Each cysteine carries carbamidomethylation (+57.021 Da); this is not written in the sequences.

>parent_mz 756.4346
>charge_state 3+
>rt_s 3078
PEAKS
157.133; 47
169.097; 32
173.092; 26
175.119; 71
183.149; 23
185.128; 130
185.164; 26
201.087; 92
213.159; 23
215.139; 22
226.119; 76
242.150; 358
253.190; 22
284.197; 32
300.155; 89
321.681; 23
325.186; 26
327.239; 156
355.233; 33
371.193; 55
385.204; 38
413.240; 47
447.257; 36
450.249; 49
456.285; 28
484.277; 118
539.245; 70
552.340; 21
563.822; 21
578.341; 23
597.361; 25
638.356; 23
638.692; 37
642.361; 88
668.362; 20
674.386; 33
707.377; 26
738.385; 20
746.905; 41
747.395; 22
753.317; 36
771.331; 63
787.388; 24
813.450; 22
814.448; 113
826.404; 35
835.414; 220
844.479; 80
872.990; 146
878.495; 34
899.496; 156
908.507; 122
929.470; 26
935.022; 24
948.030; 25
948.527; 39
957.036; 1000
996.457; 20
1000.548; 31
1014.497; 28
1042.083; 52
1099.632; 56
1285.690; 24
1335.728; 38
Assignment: LAGLPAGPVRPPLVDATPAEVAR
Reliability: very high
Mods: none
Chemical formula: C102H171N29O29
Calculated mass: 2266.2798 Da
Share of listed intensity explained: 66%
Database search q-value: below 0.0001
Protein's organism: Frankia alni
Observed mass: 2266.282 Da
Residues whose order the peaks leave open: L1-A2, P8-R10, P11-V14, A16-T17, P18-A22
Annotation:
157.133  a2
169.097  PA internal
173.092  AT internal
175.119  y1
185.128  b2
185.164  LV-CO internal
213.159  LV internal
226.119  PAG internal
242.150  b3
321.681  y6++
325.186  AGPV internal
327.239  a4
355.233  b4
371.193  AEVA internal
578.341  PAGPVR internal
642.361  y6
668.362  y13++
814.448  y8
844.479  y16++
872.990  y17++
899.496  y18-H2O++
908.507  y18++
929.470  y9
948.030  y19-H2O++
948.527  y19-NH3++
957.036  y19++
1042.083  y21++
1335.728  y13
Apparently also in the isolation window: AEVIAIPPGTADMTPQVQTAQK, charge 3, m/z 756.06; its peaks: b2 201.087, b3 300.155, b4 413.240, y4 447.257, b5 484.277, b6 597.361, y6 674.386, y9 1000.548

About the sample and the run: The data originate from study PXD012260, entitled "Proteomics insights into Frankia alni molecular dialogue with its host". This sample is of Frankia alni ACN14a origin. Sample conditions: strain: ACN14a. The proteins were cleaved with trypsin. MS instrument: Q Exactive.